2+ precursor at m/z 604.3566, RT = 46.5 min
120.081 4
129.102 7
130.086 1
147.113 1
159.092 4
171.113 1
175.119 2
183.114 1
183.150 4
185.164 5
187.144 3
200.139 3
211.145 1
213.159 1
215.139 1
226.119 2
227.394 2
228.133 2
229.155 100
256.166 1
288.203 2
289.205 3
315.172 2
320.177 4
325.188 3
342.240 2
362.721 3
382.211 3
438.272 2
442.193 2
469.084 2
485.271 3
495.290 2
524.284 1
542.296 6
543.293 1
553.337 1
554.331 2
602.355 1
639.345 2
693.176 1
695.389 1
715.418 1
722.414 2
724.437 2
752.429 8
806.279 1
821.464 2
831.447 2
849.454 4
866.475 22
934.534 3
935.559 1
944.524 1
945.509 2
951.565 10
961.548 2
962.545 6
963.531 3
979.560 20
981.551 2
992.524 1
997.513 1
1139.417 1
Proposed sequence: KEGGLGPINIPL - confident, 99%
Mass error: +1.2 ppm; Intensity explained: 68%; Cleavages seen: 6 of 11; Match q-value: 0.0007; From protein: Peroxiredoxin TSA1 (TSA1, P34760); Protein positions: 89-100; Precursor neutral mass: 1206.699 Da; Cleavage: one end was not made by the enzyme; Stretches of unproven order: K1-L5, P11-L12
Peak assignments:
120.081 4 ?
129.102 7 ?
130.086 1 ?
147.113 1 ?
159.092 4 ?
171.113 1 int(GL)
175.119 2 ?
183.114 1 ?
183.150 4 ?
185.164 5 ?
187.144 3 ?
200.139 3 int(IN-28)
211.145 1 y2-18
213.159 1 ?
215.139 1 ?
226.119 2 ?
227.394 2 ?
228.133 2 int(IN)
229.155 100 y2
256.166 1 ?
288.203 2 ?
289.205 3 ?
315.172 2 ?
320.177 4 b7^2
325.188 3 int(PIN)
342.240 2 y3
362.721 3 ?
382.211 3 int(GPIN)
438.272 2 y4-18
442.193 2 ?
469.084 2 ?
485.271 3 b5
495.290 2 ?
524.284 1 b6-18
542.296 6 b6
543.293 1 ?
553.337 1 ?
554.331 2 ?
602.355 1 ?
639.345 2 b7
693.176 1 ?
695.389 1 ?
715.418 1 ?
722.414 2 ?
724.437 2 a8
752.429 8 b8
806.279 1 ?
821.464 2 ?
831.447 2 ?
849.454 4 b9-17
866.475 22 b9
934.534 3 ?
935.559 1 ?
944.524 1 ?
945.509 2 ?
951.565 10 a10
961.548 2 b10-18
962.545 6 ?
963.531 3 ?
979.560 20 b10
981.551 2 ?
992.524 1 ?
997.513 1 ?
1139.417 1 ?

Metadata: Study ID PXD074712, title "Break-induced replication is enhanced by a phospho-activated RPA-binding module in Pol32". The study's record names Escherichia coli and Saccharomyces cerevisiae. Trx-Pol32 RBM kinase reactions were reduced with TCEP, alkylated with iodoacetamide, desalted, digested with trypsin, cleaned up on C18, with optional TiO2 phosphopeptide enrichment. nanoLC on PepMap Neo C18, Orbitrap Exploris 480 with FAIMS, DDA HCD. Sample conditions: material: recombinant Trx-Pol32 RBM (aa 248-264) fusion protein expressed in E. coli; treatment: in vitro kinase reaction with TAP-tagged Cdc5. The sample was digested using trypsin. Instrument: Orbitrap Exploris 480 (fragmentation by HCD).